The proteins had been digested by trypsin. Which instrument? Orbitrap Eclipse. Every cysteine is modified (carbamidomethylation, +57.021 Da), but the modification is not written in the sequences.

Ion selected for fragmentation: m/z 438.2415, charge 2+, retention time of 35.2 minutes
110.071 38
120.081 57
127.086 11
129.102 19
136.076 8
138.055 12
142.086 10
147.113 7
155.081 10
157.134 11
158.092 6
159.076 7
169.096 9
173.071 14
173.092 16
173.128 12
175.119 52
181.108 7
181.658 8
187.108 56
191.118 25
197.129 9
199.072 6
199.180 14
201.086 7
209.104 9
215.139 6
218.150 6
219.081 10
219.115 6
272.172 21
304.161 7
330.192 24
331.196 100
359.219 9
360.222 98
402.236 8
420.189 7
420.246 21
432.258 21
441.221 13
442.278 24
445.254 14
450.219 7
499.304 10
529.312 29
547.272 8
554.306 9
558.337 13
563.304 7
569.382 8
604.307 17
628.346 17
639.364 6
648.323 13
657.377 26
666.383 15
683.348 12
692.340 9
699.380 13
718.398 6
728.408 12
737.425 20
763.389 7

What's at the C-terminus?
It is arginine (R).

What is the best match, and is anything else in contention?
1) FAQSPVAR | 0.99

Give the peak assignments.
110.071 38 ?
120.081 57 immonium F
127.086 11 ?
129.102 19 ?
136.076 8 ?
138.055 12 ?
142.086 10 ?
147.113 7 ?
155.081 10 ?
157.134 11 ?
158.092 6 y1-NH3
159.076 7 ?
169.096 9 ?
173.071 14 ?
173.092 16 ?
173.128 12 ?
175.119 52 y1
181.108 7 ?
181.658 8 ?
187.108 56 ?
191.118 25 a2
197.129 9 ?
199.072 6 ?
199.180 14 ?
201.086 7 ?
209.104 9 ?
215.139 6 ?
218.150 6 ?
219.081 10 ?
219.115 6 b2
272.172 21 ?
304.161 7 ?
330.192 24 ?
331.196 100 ?
359.219 9 ?
360.222 98 ?
402.236 8 ?
420.189 7 ?
420.246 21 ?
432.258 21 ?
441.221 13 ?
442.278 24 y4
445.254 14 ?
450.219 7 ?
499.304 10 ?
529.312 29 y5
547.272 8 ?
554.306 9 ?
558.337 13 ?
563.304 7 ?
569.382 8 ?
604.307 17 ?
628.346 17 ?
639.364 6 y6-H2O
648.323 13 ?
657.377 26 y6
666.383 15 ?
683.348 12 b7-H2O
692.340 9 ?
699.380 13 ?
718.398 6 ?
728.408 12 y7
737.425 20 ?
763.389 7 ?